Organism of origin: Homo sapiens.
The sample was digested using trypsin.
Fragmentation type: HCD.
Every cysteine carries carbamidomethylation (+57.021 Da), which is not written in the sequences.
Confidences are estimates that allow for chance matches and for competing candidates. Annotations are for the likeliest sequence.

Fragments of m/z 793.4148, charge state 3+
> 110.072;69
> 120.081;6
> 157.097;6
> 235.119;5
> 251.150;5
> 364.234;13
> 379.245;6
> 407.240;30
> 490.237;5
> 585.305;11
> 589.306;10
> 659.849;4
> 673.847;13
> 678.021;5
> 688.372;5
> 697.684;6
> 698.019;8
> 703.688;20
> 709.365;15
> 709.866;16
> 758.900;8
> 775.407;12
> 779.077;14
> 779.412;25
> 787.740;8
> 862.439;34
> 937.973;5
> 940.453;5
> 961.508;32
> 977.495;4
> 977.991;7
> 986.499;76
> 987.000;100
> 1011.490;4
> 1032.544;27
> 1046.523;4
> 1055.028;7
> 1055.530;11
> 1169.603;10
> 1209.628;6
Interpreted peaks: immonium H at 110.072, immonium F at 120.081, b(1) at 157.097, int(HP) at 235.119, int(IH) at 251.150, a(3) at 379.245, b(3) at 407.240, y(4) at 490.237, y(11)++ at 585.305, y(5) at 589.306, b(11)++ at 673.847, y(6) at 688.372, y(19)+++ at 703.688, b(12)++ at 709.365, b(12)++ isotope at 709.866, b(13)++ at 758.900, y(7) at 775.407, parent-NH3+++ at 787.740, y(8) at 862.439, y(17)++ at 937.973, b(8) at 961.508, y(18)-H2O++ at 977.495, y(18)-NH3++ at 977.991, y(18)++ at 986.499, y(18)++ isotope at 987.000, y(10) at 1032.544, y(19)-NH3++ at 1046.523, y(19)++ at 1055.028, y(19)++ isotope at 1055.530, y(11) at 1169.603, b(10) at 1209.628
Suggested sequence: [Carbamyl]-LIHPTENITFHAVSSVVNNSR, 99%
PTMs: carbamylation on the N-terminus | Chemical formula: C103H164N32O33 | Share of listed intensity explained: 87% | From protein: Abasic site processing protein HMCES (HMCES, Q96FZ2) | Position in protein: 240-260 | Species: Homo sapiens | Observed mass: 2377.223 Da | Order not shown by the fragments: T5-I8, T9-F10, N18-R21